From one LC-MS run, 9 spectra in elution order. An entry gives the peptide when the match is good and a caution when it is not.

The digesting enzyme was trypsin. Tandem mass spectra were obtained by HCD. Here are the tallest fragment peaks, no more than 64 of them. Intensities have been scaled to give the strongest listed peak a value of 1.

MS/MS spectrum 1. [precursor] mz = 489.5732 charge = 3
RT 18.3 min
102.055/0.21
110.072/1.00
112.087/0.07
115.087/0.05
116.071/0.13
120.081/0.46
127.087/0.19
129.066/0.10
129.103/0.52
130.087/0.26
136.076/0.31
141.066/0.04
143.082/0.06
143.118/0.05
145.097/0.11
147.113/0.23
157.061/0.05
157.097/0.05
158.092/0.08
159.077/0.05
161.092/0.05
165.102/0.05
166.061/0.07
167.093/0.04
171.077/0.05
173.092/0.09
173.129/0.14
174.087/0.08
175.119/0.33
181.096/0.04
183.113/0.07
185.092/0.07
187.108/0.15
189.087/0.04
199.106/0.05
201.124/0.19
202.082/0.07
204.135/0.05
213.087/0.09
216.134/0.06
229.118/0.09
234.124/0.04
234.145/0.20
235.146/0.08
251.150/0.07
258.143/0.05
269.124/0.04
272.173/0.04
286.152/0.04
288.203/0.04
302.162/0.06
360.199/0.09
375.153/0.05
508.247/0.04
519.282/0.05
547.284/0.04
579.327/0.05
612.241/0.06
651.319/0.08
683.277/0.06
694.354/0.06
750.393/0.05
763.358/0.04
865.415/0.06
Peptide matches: {"NSIHPDFHDAVSK": "probable, 90%"}
Monoisotopic mass: 1465.6950 Da; Intensity explained: 43%
Peak identities:
| m/z | ion |
|---|---|
| 110.072 | immonium H |
| 120.081 | immonium F |
| 129.103 | y1-H2O+ |
| 130.087 | y1-NH3+ |
| 147.113 | y1+ |
| 174.087 | a2+ |
| 202.082 | b2+ |
| 216.134 | y2-H2O+ |
| 234.145 | y2+ |
| 258.143 | int AVS |
| 508.247 | y9++ |
| 519.282 | y5+ |
| 612.241 | int PDFHD |
| 683.277 | int PDFHDA |

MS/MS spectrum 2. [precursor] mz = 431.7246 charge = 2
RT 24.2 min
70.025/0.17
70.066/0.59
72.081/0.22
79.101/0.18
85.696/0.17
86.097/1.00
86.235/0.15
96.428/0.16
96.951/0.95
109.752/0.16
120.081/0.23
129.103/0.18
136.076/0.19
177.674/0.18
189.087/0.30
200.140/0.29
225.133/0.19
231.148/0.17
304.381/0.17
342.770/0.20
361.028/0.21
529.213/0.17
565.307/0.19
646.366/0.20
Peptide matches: none found

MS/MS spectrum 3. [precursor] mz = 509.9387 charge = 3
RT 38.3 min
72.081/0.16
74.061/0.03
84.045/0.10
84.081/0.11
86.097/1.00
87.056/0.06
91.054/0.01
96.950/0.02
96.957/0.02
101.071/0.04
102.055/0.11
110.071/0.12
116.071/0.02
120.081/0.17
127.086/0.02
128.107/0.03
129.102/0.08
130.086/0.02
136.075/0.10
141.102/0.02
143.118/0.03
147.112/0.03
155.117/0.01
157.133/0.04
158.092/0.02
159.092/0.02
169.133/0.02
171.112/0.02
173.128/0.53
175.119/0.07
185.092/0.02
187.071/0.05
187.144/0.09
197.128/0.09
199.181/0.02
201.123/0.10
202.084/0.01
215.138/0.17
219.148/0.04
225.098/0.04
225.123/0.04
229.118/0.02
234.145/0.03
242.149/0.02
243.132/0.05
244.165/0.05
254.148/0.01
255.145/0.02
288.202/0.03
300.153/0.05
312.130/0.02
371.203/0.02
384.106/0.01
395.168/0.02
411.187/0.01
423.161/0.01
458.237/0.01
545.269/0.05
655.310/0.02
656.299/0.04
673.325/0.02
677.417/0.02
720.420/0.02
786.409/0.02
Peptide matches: {"SLELEGLIQSSHSK": "confident, 99%"}
Monoisotopic mass: 1526.7940 Da; Intensity explained: 70%
Peak identities:
| m/z | ion |
|---|---|
| 74.061 | y1++ |
| 84.045 | immonium E-H2O |
| 84.081 | immonium K-NH3 |
| 86.097 | immonium L/I |
| 101.071 | immonium Q |
| 102.055 | immonium E |
| 110.071 | immonium H |
| 129.102 | y1-H2O+ |
| 130.086 | y1-NH3+ |
| 143.118 | int GL-CO |
| 147.112 | y1+ |
| 171.112 | int GL |
| 173.128 | a2+ |
| 187.071 | int EG |
| 201.123 | b2+ |
| 215.138 | int LE-CO |
| 225.098 | int SH |
| 225.123 | int LE-H2O |
| 234.145 | y2+ |
| 242.149 | int IQ |
| 243.132 | int LE |
| 300.153 | int LEG |
| 312.130 | int SSH |
| 371.203 | y3+ |
| 458.237 | y4+ |
| 545.269 | y5+ |
| 655.310 | y6-H2O+ |
| 656.299 | y6-NH3+ |
| 673.325 | y6+ |
| 786.409 | y7+ |

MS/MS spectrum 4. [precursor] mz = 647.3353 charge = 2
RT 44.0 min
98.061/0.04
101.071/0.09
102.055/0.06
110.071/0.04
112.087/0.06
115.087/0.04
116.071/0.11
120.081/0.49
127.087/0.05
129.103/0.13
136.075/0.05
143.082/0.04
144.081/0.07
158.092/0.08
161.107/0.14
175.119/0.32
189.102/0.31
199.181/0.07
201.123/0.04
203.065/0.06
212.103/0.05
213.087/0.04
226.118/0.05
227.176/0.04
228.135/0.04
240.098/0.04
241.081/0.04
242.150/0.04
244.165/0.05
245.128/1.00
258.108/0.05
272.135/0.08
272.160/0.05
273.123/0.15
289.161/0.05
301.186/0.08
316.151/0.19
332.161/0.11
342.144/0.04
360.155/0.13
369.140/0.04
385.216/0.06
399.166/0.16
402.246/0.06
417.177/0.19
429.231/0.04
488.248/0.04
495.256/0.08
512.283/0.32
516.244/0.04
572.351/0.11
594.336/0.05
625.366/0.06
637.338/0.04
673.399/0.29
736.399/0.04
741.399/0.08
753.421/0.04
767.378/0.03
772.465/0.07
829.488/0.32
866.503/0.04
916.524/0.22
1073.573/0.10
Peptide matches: no reliable match
Part of the spectrum fits: SDILIQIPNGPK, 2+, precursor 647.87. Ions: b2+ 203.065, y2+ 244.165, y3+ 301.186, b3+ 316.151, b4+ 429.231, y5+ 512.283, y6+ 625.366, y7+ 753.421

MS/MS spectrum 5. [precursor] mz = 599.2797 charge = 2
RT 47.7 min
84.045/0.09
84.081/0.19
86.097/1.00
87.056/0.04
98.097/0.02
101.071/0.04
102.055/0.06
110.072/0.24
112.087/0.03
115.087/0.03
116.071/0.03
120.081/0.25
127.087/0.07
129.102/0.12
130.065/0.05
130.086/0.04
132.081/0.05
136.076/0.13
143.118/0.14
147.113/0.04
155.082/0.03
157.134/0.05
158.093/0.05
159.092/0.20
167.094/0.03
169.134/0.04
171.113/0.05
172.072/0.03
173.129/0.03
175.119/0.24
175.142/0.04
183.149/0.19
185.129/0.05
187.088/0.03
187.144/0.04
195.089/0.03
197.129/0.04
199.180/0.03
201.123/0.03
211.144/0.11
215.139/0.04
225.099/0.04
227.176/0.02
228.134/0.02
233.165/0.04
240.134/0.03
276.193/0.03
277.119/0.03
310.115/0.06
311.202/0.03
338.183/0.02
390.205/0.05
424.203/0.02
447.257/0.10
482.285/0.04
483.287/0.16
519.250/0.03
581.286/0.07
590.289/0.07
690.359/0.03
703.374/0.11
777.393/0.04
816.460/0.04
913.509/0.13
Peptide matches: {"ENNHLAEENK": "possible, 60%"}
Peak identities:
| m/z | ion |
|---|---|
| 84.045 | immonium E-H2O |
| 84.081 | immonium K-NH3 |
| 86.097 | immonium L/I |
| 87.056 | immonium N |
| 102.055 | a1+ |
| 110.072 | immonium H |
| 130.086 | y1-NH3+ |
| 147.113 | y1+ |
| 390.205 | y3+ |
| 519.250 | y4+ |
| 590.289 | y5+ |
| 703.374 | y6+ |

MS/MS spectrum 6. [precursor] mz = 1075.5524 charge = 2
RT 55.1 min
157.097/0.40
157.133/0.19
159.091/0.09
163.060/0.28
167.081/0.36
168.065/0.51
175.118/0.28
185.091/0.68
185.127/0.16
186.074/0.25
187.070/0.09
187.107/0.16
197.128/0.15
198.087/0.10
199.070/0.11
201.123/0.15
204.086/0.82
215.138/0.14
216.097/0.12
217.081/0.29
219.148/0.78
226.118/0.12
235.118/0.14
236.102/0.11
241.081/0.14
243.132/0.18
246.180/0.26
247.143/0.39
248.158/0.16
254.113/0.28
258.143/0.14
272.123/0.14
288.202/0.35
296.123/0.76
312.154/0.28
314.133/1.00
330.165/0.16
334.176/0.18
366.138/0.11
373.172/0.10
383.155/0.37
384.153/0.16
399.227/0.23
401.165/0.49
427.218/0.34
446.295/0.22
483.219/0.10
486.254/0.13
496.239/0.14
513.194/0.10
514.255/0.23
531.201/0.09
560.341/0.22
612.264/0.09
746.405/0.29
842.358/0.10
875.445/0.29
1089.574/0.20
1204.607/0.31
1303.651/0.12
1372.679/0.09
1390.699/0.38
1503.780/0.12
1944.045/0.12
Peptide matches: {"FVSPSEISVDTIEGENTVVK": "confident, 99%"}
Monoisotopic mass: 2149.0790 Da; Intensity explained: 45%
Peak identities:
| m/z | ion |
|---|---|
| 219.148 | a2+ |
| 246.180 | y2+ |
| 247.143 | b2+ |
| 254.113 | int SPS-H2O |
| 272.123 | int SPS |
| 296.123 | int PSE-H2O |
| 312.154 | int SEI-H2O |
| 314.133 | int PSE |
| 330.165 | int SEI |
| 334.176 | b3+ |
| 401.165 | int SPSE |
| 427.218 | int PSEI |
| 446.295 | y4+ |
| 560.341 | y5+ |
| 746.405 | y7+ |
| 875.445 | y8+ |
| 1089.574 | y10+ |
| 1204.607 | y11+ |
| 1303.651 | y12+ |
| 1372.679 | y13-H2O+ |
| 1390.699 | y13+ |
| 1503.780 | y14+ |

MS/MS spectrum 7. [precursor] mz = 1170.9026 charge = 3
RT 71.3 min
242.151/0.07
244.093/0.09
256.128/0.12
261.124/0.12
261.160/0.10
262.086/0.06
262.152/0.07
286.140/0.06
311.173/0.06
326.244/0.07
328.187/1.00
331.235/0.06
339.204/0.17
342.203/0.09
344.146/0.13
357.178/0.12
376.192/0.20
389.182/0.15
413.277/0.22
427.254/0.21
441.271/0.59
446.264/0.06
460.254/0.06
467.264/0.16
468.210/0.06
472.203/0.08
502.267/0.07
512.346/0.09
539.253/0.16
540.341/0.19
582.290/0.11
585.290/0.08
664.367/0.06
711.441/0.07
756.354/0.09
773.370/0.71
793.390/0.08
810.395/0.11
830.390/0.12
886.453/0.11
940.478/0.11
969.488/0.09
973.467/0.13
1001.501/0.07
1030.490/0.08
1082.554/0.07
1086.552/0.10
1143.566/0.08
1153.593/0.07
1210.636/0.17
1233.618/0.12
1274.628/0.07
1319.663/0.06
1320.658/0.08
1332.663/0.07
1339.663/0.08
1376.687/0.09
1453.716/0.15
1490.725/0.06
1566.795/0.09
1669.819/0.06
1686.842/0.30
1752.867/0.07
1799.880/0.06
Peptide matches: no peptide assigned

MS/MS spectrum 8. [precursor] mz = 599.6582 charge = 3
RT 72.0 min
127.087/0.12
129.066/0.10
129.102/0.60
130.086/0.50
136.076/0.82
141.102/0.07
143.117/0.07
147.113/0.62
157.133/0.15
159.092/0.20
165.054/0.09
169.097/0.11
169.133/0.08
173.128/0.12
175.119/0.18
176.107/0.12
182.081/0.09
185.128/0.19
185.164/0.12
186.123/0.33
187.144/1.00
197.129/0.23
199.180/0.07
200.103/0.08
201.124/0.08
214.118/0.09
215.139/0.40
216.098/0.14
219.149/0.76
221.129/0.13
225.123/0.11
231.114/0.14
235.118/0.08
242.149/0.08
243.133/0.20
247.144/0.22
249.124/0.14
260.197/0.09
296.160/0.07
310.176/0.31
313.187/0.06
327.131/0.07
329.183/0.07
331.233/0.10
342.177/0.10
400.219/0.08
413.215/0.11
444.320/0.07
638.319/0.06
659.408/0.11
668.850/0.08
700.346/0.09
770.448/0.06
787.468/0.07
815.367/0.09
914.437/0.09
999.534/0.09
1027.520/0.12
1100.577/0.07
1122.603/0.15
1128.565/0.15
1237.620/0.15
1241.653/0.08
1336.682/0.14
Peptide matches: {"VFTIVDWLRDEIYK": "probable, 90%"}
Monoisotopic mass: 1795.9509 Da; Intensity explained: 40%
Peak identities:
| m/z | ion |
|---|---|
| 129.102 | y1-H2O+ |
| 130.086 | y1-NH3+ |
| 136.076 | immonium Y |
| 147.113 | y1+ |
| 159.092 | immonium W |
| 219.149 | a2+ |
| 247.144 | b2+ |
| 310.176 | y2+ |
| 668.850 | y10++ |
| 1122.603 | y8+ |
| 1237.620 | y9+ |
| 1336.682 | y10+ |

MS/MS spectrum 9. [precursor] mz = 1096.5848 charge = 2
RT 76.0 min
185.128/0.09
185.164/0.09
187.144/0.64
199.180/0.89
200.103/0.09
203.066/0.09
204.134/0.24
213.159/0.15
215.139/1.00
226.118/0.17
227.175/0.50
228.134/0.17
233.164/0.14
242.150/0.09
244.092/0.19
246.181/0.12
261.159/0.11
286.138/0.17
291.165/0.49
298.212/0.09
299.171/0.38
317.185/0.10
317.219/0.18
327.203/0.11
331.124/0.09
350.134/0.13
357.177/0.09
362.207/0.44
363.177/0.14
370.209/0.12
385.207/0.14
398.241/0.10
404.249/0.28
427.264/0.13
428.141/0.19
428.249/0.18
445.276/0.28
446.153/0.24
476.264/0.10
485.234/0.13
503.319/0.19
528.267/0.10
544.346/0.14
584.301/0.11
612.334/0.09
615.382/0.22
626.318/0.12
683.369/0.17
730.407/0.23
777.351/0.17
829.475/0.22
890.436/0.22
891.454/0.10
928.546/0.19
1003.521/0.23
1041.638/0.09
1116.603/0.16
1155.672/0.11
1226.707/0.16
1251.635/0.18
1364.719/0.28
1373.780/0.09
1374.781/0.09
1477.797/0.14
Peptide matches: {"LIAGDSDFFANLVVDAVQAVK": "confident, 99%"}
Monoisotopic mass: 2191.1525 Da; Intensity explained: 43%
Peak identities:
| m/z | ion |
|---|---|
| 199.180 | a2+ |
| 227.175 | b2+ |
| 242.150 | int IAG |
| 244.092 | int AGD |
| 246.181 | y2+ |
| 286.138 | int VDA |
| 298.212 | b3+ |
| 299.171 | int ANL |
| 317.219 | y3+ |
| 327.203 | int NLV |
| 331.124 | int AGDS |
| 350.134 | int SDF |
| 357.177 | int IAGD |
| 370.209 | int AVQA |
| 385.207 | int VVDA |
| 398.241 | int ANLV |
| 427.264 | y4-H2O+ |
| 428.249 | y4-NH3+ |
| 445.276 | y4+ |
| 544.346 | y5+ |
| 615.382 | y6+ |
| 730.407 | y7+ |
| 829.475 | y8+ |
| 928.546 | y9+ |
| 1041.638 | y10+ |
| 1155.672 | y11+ |
| 1226.707 | y12+ |
| 1373.780 | y13+ |
| 1374.781 | y13+ 13C |